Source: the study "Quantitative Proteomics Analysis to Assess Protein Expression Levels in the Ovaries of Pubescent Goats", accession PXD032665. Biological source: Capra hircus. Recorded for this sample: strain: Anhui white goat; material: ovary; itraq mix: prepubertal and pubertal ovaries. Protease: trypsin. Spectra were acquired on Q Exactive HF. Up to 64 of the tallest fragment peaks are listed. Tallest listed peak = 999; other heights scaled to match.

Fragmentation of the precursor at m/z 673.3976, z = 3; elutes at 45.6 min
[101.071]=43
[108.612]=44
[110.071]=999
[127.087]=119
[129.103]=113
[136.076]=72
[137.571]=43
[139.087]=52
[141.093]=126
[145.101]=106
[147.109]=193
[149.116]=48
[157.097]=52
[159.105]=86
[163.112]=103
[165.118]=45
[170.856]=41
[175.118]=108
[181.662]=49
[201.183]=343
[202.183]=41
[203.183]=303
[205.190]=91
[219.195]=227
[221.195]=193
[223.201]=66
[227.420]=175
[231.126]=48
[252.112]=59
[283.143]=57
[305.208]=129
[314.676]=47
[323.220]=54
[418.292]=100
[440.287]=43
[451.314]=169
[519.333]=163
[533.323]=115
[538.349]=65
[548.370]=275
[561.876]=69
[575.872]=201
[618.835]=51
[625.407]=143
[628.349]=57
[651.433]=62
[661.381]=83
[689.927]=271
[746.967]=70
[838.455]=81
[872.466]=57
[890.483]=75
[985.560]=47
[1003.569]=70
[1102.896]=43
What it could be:
* (+304.21)-LDQQTLHNLLSK(+304.21) | very strong, 99%
Mods: an iTRAQ 8-plex tag on the N-terminus and an iTRAQ 8-plex tag on K12
Calculated monoisotopic mass: 2017.1781 Da
Precursor error: -3.6 ppm
Matched intensity: 29%
Bond coverage: 8 of 11
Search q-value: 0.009
Measured neutral mass: 2017.171 Da
Order taken from the database: Q4-T5, H7-L9
Peak identities: 101.071 is immonium Q | 110.071 is immonium H | 418.292 is b1 | 451.314 is y1 | 533.323 is b2 | 538.349 is y2 | 618.835 is b8-H2O(2+) | 651.433 is y3 | 661.381 is b3 | 890.483 is b5 | 985.560 is b6-H2O | 1003.569 is b6